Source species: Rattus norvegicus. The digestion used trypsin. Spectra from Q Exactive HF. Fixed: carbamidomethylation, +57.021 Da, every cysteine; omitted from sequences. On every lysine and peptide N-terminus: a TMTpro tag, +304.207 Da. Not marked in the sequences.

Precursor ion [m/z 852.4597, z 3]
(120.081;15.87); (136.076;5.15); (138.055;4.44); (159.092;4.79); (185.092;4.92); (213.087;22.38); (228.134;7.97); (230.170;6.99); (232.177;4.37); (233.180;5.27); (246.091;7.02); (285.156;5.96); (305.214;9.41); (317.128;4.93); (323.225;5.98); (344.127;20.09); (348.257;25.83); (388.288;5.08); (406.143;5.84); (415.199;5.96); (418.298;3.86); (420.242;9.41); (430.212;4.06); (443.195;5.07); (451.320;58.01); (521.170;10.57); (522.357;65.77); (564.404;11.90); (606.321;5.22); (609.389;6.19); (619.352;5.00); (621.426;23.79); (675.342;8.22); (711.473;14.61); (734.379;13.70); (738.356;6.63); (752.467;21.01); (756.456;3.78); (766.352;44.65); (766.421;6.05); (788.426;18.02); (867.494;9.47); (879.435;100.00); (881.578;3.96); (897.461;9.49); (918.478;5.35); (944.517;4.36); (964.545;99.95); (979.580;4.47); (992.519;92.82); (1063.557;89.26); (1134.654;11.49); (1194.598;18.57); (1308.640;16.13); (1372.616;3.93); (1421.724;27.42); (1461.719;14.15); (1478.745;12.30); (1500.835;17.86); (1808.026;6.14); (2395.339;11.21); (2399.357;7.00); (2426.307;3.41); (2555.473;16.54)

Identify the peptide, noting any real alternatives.
DWCLLAMNLGLPDMVAK
Assignment confidence: almost certain

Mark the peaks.
Imm-W (159.092); int PD-CO (185.092); int PD (213.087); int NL (228.134); int MN (246.091); int NLG (285.156); tag ion (305.214); int AMN (317.128); int PDM (344.127); b1 (420.242); int LAMN (430.212); int PDMV (443.195); y1 (451.320); y2 (522.357); b2 (606.321); y3 (621.426); a3 (738.356); y4 (752.467); b3 (766.352); y5 (867.494); b4 (879.435); y6 (964.545); b5 (992.519); b6 (1063.557); y8 (1134.654); b7 (1194.598); b8 (1308.640); b9 (1421.724); b10-NH3 (1461.719); b10 (1478.745)

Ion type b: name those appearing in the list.
b1, b2, b3, b4, b5, b6, b7, b8, b9 and b10.

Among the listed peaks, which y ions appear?
y1, y2, y3, y4, y5, y6 and y8.